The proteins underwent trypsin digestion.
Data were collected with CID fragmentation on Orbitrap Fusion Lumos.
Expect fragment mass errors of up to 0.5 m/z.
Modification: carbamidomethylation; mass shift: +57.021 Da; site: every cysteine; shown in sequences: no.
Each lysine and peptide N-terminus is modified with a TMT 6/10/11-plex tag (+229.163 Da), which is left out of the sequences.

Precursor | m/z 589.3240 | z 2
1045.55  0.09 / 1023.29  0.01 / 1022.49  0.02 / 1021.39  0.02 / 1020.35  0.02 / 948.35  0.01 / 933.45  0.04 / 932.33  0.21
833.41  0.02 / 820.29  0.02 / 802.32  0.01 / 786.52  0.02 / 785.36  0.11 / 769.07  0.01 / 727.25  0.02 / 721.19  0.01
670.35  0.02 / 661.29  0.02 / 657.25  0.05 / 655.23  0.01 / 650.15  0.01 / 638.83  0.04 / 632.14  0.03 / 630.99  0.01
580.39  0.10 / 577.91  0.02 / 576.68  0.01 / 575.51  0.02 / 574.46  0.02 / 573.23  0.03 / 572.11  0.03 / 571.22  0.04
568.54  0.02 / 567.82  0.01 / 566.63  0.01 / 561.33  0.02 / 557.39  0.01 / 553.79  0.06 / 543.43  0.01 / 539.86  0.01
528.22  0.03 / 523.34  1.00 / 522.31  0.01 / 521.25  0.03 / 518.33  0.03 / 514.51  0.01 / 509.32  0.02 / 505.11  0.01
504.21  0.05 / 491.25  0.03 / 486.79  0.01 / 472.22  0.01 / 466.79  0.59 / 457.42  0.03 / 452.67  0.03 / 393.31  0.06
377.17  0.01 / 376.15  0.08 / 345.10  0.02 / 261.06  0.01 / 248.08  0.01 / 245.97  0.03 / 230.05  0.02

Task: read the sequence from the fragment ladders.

Neutral mass 1176.633 Da (precursor m/z 589.3240, 2+).

The y-ion series, read from the C-terminus, with a start of 19.018 (water plus a proton):
y2 245.97: +226.95 = a gap (could be A + R, or L/I + N, or Q + V, in either order)
y3 393.31: +147.34 = F
y4 521.25: +127.94 = Q
From the last y ion to the whole peptide (MH+): 656.39 = an unread stretch

b series, read from the N-terminus, beginning at a proton (1.007):
b2 457.42: +456.41 = a gap (could be A + R, or L/I + N, or Q + V, after taking off the terminal +229.16, in either order)
b3 528.22: +70.80 = A
b4 657.25: +129.03 = E
b5 785.36: +128.11 = Q
b6 932.33: +146.97 = F
b7 1045.55: +113.22 = L/I
MH+ less water exceeds the last b ion by 114.08, corresponding to N

The steps fix <456.41>AEQFLN, where a mass stands for residues that they leave open. L is written for L/I.

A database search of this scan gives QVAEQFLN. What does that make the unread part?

Gap 456.41 -> [+229.1629]-QV (456.290)
Its calculated mass is 1176.634 Da, and the precursor gives 1176.633.

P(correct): 0.99
Ion assignments: 245.97 (y2), 393.31 (y3), 521.25 (y4), 457.42 (b2), 528.22 (b3), 657.25 (b4), 785.36 (b5), 932.33 (b6), 1045.55 (b7), 376.15 (y3-NH3), 504.21 (y4-NH3), 632.14 (y5-H2O), 580.39 (prec-H2O^2), 377.17 (y3-NH3 M+1), 505.11 (y4-NH3 M+1), 522.31 (y4 M+1), 786.52 (b5 M+1), 933.45 (b6 M+1)